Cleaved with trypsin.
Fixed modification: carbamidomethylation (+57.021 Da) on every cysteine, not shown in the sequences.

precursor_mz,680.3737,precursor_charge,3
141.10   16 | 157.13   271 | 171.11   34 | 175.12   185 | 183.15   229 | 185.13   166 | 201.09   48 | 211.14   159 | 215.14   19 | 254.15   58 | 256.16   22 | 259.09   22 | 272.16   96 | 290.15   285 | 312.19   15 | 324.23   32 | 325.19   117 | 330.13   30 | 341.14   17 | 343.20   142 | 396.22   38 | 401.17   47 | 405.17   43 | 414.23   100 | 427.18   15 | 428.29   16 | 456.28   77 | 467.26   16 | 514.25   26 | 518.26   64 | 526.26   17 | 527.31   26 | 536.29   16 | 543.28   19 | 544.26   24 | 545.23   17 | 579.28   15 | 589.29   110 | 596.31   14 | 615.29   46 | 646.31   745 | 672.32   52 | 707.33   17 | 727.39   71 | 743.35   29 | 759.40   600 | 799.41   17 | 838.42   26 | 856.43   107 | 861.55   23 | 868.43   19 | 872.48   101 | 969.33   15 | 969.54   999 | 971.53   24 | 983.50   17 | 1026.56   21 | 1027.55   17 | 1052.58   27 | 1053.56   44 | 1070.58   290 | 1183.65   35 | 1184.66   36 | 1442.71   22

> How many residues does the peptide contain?
20 residues long.

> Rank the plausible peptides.
AISALAAEEITPIIGAIDDR
Confidence: 99%

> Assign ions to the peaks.
- a2, 157.13
- internal IG, 171.11
- y1, 175.12
- internal PI-CO, 183.15
- b2, 185.13
- internal AE, 201.09
- internal PI, 211.14
- internal IT, 215.14
- b3-H2O, 254.15
- internal ALA, 256.16
- internal EE, 259.09
- b3, 272.16
- y2, 290.15
- internal ITP, 312.19
- internal PII, 324.23
- b4-H2O, 325.19
- internal AEE, 330.13
- b4, 343.20
- internal AAEE, 401.17
- y3, 405.17
- a5, 428.29
- b5, 456.28
- y4, 518.26
- b6, 527.31
- y5, 589.29
- y6, 646.31
- b8, 727.39
- y7, 759.40
- b9-H2O, 838.42
- b9, 856.43
- y8, 872.48
- y10-NH3, 1053.56
- y11, 1183.65
- y11 iso1, 1184.66

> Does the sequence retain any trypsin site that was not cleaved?
Count: 0.

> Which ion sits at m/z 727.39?
For m/z 727.39, the assignment is b8: the first 8 residues (AISALAAE), charge 1+.

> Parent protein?
NAD-dependent epimerase/dehydratase domain-containing protein (SMACR_00540, A0A8S9A1T6), residues 54 to 73.

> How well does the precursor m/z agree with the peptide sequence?
Calculated m/z 680.3722 implies an error of +2.3 ppm.